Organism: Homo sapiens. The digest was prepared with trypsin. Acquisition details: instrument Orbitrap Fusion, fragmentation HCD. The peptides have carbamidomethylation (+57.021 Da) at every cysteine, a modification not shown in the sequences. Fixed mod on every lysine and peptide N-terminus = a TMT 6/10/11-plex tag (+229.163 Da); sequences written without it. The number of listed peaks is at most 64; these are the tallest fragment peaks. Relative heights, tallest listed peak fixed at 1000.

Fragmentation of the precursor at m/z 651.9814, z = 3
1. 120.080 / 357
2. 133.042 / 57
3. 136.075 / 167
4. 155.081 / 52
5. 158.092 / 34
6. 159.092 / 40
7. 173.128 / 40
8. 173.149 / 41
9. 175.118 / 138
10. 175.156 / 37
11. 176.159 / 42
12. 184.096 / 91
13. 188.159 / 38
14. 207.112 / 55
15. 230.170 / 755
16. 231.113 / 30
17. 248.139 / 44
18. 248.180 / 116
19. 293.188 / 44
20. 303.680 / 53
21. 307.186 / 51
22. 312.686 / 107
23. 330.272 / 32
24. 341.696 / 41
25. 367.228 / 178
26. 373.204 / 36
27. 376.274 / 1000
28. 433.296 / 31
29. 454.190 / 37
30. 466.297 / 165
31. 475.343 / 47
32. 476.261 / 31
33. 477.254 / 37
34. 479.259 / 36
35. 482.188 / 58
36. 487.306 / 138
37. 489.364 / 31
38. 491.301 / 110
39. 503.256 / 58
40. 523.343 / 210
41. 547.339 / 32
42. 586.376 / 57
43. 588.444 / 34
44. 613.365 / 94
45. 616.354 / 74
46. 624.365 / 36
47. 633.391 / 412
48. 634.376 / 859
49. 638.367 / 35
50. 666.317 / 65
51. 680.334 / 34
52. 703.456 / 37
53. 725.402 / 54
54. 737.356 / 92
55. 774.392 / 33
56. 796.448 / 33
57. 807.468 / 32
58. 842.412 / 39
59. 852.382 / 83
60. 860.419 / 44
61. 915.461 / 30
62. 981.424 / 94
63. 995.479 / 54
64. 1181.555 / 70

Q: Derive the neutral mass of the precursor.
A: It comes to 1952.922 Da, via (m/z − 1.00728) × 3.

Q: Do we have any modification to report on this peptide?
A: Negative.

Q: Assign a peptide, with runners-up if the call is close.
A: HVFCSIEDAYAQER [firm]

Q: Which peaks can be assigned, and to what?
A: {"y1": 175.12, "y4": 503.26, "y5": 666.32, "y6": 737.36, "y7": 852.38, "y8": 981.42, "b1": 367.23, "b2": 466.30, "b3": 613.37, "b3^2": 307.19, "b5": 860.42, "y1-NH3": 158.09, "b5-H2O": 842.41, "imm. F": 120.08, "imm. C(cam)": 133.04, "imm. Y": 136.08, "whole tag": 230.17}